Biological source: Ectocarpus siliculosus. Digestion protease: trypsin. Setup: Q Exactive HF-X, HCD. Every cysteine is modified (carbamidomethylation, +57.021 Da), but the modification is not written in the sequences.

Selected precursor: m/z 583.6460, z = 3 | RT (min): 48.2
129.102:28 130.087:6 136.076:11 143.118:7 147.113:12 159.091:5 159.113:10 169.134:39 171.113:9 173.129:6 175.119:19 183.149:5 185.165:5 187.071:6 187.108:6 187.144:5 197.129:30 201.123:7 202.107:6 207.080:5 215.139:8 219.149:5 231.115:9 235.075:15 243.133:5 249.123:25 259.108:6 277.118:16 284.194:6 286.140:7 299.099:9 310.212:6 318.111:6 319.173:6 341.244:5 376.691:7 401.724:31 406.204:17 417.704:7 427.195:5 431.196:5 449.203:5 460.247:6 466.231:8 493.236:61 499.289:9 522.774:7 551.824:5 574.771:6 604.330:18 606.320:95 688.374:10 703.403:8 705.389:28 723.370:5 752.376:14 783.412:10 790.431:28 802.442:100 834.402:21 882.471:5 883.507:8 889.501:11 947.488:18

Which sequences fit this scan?
M[+15.9949]STLKEQLPVLSSGSR
Estimated probability: 0.99

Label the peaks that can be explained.
169.134 = int(PV-CO), 173.129 = int(LS-CO), 175.119 = y1, 187.144 = int(TL-CO), 197.129 = int(PV), 201.123 = int(LS), 207.080 = a2, 215.139 = int(TL), 235.075 = b2, 310.212 = int(LPV), 318.111 = b3-H2O, 319.173 = y3, 401.724 = y8²⁺, 406.204 = y4, 417.704 = b7²⁺, 431.196 = b4-H2O, 449.203 = b4, 493.236 = y5, 499.289 = int(LKEQ), 522.774 = b9²⁺, 606.320 = y6, 705.389 = y7, 802.442 = y8, 834.402 = b7, 947.488 = b8

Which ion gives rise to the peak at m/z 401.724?
The peak at m/z 401.724 is assigned to y8²⁺, which represents the last 8 residues (PVLSSGSR), charge 2+.